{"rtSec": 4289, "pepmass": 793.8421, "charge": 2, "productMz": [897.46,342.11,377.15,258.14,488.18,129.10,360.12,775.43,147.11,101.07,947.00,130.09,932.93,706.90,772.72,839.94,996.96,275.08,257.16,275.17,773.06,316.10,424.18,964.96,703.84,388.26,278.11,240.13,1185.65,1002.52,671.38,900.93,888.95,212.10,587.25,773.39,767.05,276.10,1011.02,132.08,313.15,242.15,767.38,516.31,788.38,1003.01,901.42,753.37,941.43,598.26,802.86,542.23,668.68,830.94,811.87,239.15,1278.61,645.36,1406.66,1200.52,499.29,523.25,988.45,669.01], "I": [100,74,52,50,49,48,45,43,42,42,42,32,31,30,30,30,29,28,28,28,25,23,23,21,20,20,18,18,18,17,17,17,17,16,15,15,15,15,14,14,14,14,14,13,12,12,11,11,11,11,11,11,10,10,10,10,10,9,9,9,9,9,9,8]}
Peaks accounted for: {"imm. Q": 101.07, "y1-H2O": 129.10, "y1-NH3": 130.09, "y1": 147.11, "b2": 275.08}
Ranked matches:
* NC[Carbamidomethyl]IGQQFAM[Oxidation]NEMK	40%
* NC[Carbamidomethyl]IGQQFAMNEM[Oxidation]K	20%
* something else	40%
Precursor neutral mass: 1585.670 Da

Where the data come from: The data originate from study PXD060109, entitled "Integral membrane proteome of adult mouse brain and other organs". Sample: Mus musculus. Proteolysis was carried out with trypsin.